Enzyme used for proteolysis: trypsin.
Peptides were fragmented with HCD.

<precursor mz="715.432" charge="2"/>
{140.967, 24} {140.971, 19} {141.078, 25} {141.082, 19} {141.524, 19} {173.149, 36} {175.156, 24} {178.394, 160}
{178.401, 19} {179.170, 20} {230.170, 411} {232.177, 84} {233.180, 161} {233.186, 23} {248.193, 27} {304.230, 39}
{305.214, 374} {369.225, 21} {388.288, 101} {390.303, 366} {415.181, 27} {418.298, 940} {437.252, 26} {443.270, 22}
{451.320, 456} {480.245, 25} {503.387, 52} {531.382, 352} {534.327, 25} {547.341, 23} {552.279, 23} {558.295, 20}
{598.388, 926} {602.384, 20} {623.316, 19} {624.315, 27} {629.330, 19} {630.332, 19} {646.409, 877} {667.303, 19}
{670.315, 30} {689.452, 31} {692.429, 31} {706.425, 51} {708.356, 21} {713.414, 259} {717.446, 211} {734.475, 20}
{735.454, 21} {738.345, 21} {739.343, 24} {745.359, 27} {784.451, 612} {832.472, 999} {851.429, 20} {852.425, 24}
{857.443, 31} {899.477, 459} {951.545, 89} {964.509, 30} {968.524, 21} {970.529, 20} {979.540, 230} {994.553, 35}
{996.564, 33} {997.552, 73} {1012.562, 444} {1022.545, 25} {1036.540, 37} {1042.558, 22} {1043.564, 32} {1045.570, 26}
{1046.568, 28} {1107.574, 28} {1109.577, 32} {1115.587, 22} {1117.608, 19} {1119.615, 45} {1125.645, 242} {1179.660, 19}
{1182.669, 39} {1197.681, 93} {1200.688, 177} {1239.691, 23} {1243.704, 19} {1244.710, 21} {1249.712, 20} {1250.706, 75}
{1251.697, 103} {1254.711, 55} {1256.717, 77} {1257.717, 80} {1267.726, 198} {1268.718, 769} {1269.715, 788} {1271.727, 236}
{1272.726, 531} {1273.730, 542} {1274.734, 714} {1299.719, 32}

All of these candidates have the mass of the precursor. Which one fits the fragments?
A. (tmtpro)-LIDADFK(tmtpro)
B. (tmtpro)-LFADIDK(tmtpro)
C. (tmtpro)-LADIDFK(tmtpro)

Choice A, (tmtpro)-LIDADFK(tmtpro). b and y ions matched: 12 for A, 4 for B and 8 for C.

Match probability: 0.99
Fragment assignments: 305.214: intact tag | 390.303: a1 | 415.181: int. IDAD | 418.298: b1 | 451.320: y1 | 503.387: a2 | 531.382: b2 | 598.388: y2 | 646.409: b3 | 689.452: a4 | 706.425: p-H2O²⁺ | 713.414: y3 | 717.446: b4 | 784.451: y4 | 832.472: b5 | 899.477: y5 | 951.545: a6 | 979.540: b6 | 994.553: y6-H2O | 1012.562: y6